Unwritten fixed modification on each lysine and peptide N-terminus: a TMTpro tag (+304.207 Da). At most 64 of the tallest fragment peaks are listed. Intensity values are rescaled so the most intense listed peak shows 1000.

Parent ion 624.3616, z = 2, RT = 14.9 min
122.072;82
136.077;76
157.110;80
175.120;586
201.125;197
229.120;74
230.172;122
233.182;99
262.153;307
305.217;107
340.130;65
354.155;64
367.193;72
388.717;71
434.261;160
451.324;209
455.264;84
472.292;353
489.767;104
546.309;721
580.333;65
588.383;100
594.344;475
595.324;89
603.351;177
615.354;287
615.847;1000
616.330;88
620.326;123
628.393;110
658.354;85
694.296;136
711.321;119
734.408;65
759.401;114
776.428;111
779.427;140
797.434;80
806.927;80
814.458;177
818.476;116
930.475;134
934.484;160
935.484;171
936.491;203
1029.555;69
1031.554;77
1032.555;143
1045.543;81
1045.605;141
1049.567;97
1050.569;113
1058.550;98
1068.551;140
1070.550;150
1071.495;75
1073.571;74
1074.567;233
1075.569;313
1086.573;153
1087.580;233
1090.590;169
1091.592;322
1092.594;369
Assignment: EGERPSLR [high]
Molecular formula: C46[13C]7H91N15[15N]2O17; Mass error: +10.6 ppm; Share of listed intensity explained: 31%; Cleavages seen: 4 of 7; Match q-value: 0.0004; Source protein: Eukaryotic translation initiation factor 3 subunit M (Eif3m, Q99JX4); Organism: Mus musculus; Order not fixed by the main ion series: G2-E3, P5-L7
Assigned peaks: y1-18 = 157.110, y1 = 175.120, tag ion = 305.217, b4^2 = 388.717, b1 = 434.261, y4-17 = 455.264, y4 = 472.292, precursor-18^2 = 615.354, precursor-17^2 = 615.847, b3 = 620.326, y5 = 628.393, b4-17 = 759.401, b4 = 776.428, y7-17 = 797.434, y7 = 814.458

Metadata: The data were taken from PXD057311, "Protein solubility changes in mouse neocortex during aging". The sample material stems from Mus musculus. Recorded for this sample: run type: fraction series; material: neocortex; fraction: basic pH fraction 30. Protease: trypsin. Fragmentation was carried out by HCD, with Orbitrap Exploris 480 as the instrument.